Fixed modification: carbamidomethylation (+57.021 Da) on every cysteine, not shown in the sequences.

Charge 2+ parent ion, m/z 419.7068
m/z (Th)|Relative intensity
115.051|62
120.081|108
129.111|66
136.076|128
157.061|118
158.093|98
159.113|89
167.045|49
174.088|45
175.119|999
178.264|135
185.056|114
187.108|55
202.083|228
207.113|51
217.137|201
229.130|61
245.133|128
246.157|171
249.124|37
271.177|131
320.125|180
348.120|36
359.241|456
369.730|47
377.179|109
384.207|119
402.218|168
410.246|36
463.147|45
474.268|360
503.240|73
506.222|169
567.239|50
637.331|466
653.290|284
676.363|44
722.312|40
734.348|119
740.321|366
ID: SNYDIAR
Match confidence: secure, 99%
PTMs: none
Molecular formula: C35H55N11O13
Source protein: Hypothetical conserved membrane protein (RHE_CH02518, Q2K792)
Position in protein: 393-399
Precursor neutral mass: 837.399 Da
Annotation: 175.119 y1; 246.157 y2; 359.241 y3; 474.268 y4; 637.331 y5; 202.083 b2; 158.093 y1-NH3; 229.130 y2-NH3; 734.348 y6-NH3; 185.056 b2-NH3; 348.120 b3-NH3; 463.147 b4-NH3; 174.088 a2; 506.222 int(NYDI); 136.076 imm Y

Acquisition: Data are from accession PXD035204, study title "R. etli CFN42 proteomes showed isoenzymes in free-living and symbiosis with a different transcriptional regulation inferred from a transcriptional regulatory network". This one is from Rhizobium etli CFN 42. Sample conditions: strain: CFN42; material: free-living cells; setting: free-living culture; time: 6 h growth; medium: minimal medium with ammonium chloride and succinate. Enzyme: trypsin. Instrument = LTQ; fragmentation = HCD.